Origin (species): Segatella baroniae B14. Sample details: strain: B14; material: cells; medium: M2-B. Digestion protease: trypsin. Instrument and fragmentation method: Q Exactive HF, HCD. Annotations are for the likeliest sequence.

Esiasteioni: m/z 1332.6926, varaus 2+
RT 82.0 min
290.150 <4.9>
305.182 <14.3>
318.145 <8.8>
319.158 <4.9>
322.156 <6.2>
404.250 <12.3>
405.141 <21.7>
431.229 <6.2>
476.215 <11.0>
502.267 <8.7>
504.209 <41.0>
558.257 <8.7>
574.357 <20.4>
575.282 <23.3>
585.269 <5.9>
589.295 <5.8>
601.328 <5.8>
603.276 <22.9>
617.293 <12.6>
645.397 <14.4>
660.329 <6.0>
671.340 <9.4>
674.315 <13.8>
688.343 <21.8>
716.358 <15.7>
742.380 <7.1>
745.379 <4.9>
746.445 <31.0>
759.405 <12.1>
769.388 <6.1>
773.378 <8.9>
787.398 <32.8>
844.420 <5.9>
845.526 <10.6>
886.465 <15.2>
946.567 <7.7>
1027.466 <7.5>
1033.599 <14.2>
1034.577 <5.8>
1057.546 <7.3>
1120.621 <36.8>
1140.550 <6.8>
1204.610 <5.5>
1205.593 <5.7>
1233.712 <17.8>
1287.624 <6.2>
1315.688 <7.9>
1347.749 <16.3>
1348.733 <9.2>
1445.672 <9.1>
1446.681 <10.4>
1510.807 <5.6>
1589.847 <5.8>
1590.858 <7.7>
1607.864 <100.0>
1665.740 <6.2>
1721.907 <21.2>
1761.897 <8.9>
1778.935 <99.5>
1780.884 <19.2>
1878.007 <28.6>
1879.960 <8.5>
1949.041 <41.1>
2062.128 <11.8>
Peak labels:
  290.150 internal-W[Dioxidation]V-CO
  305.182 y3
  318.145 internal-W[Dioxidation]V
  404.250 y4
  405.141 internal-GEW[Dioxidation]
  431.229 internal-W[Dioxidation]VI
  476.215 a4
  502.267 internal-W[Dioxidation]VIA
  504.209 b4
  574.357 y6
  575.282 a5
  585.269 b5-H2O
  603.276 b5
  645.397 y7
  716.358 b6
  746.445 y8
  759.405 a7
  769.388 b7-H2O
  787.398 b7
  886.465 b8
  946.567 y10
  1033.599 y11
  1057.546 b10
  1120.621 y12
  1233.712 y13
  1347.749 y14
  1510.807 y15
  1589.847 y16-H2O
  1590.858 y16-NH3
  1607.864 y16
  1721.907 y17
  1761.897 y18-NH3
  1778.935 y18
  1878.007 y19
  1949.041 y20
  2062.128 y21
Rank 1: VGEW[Dioxidation]VIAVGNPYNLSSTVTAGIVSAK (prob. 0.85); or something unlisted (prob. 0.15)
Formula: C119H190N30O39
Mass error: -3.8 ppm
Explained intensity: 76%
Backbone bonds with an ion: 18 of 25
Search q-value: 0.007
Protein match: Probable periplasmic serine endoprotease DegP-like (htrA, D8DWJ3)
Species: Segatella baroniae
Residues the ladder does not order: V1-W4, T17-V18, G21-I22, S24-K26